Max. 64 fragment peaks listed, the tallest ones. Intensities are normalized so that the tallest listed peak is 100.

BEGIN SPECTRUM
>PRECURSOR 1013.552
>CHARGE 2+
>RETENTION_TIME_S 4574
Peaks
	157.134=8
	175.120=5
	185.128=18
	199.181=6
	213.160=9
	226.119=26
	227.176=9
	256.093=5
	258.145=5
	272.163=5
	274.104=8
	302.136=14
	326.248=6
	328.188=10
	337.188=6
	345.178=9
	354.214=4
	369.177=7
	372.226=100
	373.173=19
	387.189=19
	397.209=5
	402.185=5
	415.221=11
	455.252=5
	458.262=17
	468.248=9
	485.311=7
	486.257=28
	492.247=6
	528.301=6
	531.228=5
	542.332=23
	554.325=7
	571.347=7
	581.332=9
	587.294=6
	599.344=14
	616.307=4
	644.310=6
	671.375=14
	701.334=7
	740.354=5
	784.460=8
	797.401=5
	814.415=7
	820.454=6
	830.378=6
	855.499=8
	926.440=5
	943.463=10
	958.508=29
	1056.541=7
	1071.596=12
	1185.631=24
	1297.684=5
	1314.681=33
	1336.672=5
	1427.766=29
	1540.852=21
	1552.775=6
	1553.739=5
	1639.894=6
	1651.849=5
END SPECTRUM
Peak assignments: 372.23 y3 +PQK, 485.31 y4 +L, 542.33 y5 +G, 671.38 y6 +E, 784.46 y7 +L, 855.50 y8 +A, 958.51 y9 +C, 1071.60 y10 +I, 1185.63 y11 +N, 1314.68 y12 +E, 1427.77 y13 +L, 1540.85 y14 +L, 820.45 y15 2+ +V, 185.13 b2 +LA, 272.16 b3 +S, 387.19 b4 +D, 486.26 b5 +V, 599.34 b6 +L, 258.15 y2-NH3, 354.21 y3-H2O, 369.18 b4-H2O, 468.25 b5-H2O, 581.33 b6-H2O, 157.13 a2, 458.26 a5, 571.35 a6, 199.18 internal LL-CO, 213.16 internal VL, 226.12 internal PQ, 227.18 internal LL, 256.09 internal ASD-H2O, 274.10 internal ASD, 302.14 internal SDV, 326.25 internal VLL, 328.19 internal DVL, 373.17 internal ASDV, 397.21 internal EGLP, 402.19 internal NICA, 415.22 internal SDVL
Best candidate: LASDVLLENICALEGLPQK
Posterior probability: 0.99
Formula: C89H152N22O29S | Monoisotopic mass: 2025.0816 Da | Bond coverage: 15 of 18 | Protein: Afamin isoform X1 (AFM, A0A6J2DHZ3) | Protein positions: 89-107 | Protein's organism: Zalophus californianus | Measured neutral mass: 2025.089 Da | Order taken from the database: L1-A2, P17-K19

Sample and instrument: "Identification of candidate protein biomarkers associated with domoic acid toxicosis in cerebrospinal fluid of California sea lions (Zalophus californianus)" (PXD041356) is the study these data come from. Species: Zalophus californianus. Sample details: material: cerebrospinal fluid; setting: stranded animals in rehabilitation, collected post-mortem. Peptides were produced with trypsin as the protease. Which instrument? Orbitrap Fusion Lumos.